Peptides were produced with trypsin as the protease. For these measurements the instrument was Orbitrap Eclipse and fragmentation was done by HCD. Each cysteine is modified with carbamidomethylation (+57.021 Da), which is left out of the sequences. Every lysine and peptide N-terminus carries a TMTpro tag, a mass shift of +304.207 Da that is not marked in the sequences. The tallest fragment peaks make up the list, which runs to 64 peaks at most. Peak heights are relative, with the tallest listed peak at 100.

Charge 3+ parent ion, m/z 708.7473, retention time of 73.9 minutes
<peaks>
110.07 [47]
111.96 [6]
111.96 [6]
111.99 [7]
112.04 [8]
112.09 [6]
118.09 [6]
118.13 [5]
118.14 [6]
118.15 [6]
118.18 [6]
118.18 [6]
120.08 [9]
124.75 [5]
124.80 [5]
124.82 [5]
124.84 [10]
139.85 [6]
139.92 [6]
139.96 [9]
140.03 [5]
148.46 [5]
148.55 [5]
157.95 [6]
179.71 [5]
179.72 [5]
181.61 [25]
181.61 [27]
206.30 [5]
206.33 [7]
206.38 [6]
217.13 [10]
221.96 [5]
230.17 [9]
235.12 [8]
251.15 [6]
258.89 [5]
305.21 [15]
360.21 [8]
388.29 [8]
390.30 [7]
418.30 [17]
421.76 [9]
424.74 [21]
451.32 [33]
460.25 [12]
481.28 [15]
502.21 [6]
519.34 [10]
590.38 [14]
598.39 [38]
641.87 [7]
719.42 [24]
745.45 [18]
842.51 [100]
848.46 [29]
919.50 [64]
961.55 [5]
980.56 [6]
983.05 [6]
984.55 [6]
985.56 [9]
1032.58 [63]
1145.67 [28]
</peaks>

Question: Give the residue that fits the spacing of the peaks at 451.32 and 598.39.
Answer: The match is phenylalanine (F): gap 147.07, residue mass 147.07.

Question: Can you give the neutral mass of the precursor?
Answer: Multiplying (m/z − 1.00728) by 3 gives a neutral mass of 2123.220 Da.

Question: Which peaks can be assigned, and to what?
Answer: 451.32 y1 +K, 598.39 y2 +F, 745.45 y3 +F, 842.51 y4 +P, 421.76 y4 2+, 418.30 b1 +I, 519.34 b2 +T, 590.38 b3 +A, 719.42 b4 +E, 848.46 b5 +E, 919.50 b6 +A, 1032.58 b7 +L, 1145.67 b8 +L, 641.87 b9 2+ +H, 390.30 a1, 235.12 internal HP, 251.15 internal LH, 110.07 imm(H), 120.08 imm(F), 305.21 intact tag

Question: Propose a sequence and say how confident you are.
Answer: ITAEEALLHPFFK (99%)

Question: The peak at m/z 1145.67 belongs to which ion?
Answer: Peak m/z 1145.67 -> b8: the first 8 residues (ITAEEALL), charge 1+.

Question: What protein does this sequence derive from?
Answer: Cell division cycle 7-related protein kinase (CDC7, O00311), residues 558 to 570.

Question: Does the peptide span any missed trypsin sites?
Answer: No.